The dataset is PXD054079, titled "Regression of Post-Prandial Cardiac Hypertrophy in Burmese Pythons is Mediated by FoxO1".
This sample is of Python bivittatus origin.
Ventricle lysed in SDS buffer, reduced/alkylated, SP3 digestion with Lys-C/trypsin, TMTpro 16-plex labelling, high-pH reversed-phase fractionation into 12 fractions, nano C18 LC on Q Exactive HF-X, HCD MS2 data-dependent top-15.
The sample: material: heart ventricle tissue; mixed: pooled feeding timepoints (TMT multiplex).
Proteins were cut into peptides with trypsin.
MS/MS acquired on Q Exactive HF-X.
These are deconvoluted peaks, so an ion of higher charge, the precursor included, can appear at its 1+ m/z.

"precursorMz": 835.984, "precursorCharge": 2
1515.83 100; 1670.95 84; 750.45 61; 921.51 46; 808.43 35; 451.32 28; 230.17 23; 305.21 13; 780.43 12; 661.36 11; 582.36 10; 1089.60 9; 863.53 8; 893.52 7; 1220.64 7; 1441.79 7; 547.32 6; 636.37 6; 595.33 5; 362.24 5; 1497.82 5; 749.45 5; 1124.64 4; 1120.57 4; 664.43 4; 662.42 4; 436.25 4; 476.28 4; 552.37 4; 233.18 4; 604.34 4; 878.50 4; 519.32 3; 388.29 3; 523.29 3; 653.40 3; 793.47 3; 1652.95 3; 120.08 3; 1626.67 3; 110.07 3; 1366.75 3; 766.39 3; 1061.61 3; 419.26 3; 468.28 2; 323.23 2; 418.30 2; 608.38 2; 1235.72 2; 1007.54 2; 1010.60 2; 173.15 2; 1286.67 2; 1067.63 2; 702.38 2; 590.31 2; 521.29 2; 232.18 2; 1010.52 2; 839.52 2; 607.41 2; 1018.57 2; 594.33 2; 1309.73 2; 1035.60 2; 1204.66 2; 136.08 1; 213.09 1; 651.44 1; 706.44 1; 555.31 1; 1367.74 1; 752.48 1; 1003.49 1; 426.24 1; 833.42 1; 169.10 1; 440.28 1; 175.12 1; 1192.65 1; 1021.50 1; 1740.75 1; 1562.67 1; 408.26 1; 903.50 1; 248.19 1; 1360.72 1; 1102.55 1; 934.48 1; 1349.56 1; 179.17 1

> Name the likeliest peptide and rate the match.
(+304.21)-GGGAGGFLPAMK(+304.21) - 99%

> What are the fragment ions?
451.32	y1
582.36	y2
653.40	y3
750.45	y4
863.53	y5
1010.60	y6
1067.63	y7
1124.64	y8
1309.73	y11
362.24	b1
419.26	b2
476.28	b3
547.32	b4
604.34	b5
661.36	b6
808.43	b7
921.51	b8
1018.57	b9
1089.60	b10
1220.64	b11
636.37	y3-17
903.50	b8-18
519.32	a4
780.43	a7
893.52	a8
1061.61	a10
1192.65	a11
1670.95	parent
169.10	int(PA)
120.08	imm. F
305.21	cleaved tag

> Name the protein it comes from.
RNA-splicing ligase RtcB homolog (RTCB, A0A9F2NQY0), residues 56 to 67.

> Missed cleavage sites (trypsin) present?
There are none.

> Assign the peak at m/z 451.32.
The m/z 451.32 peak is y1, meaning the last residue (K), charge 1+.

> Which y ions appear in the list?
y1, y2, y3, y4, y5, y6, y7, y8 and y11.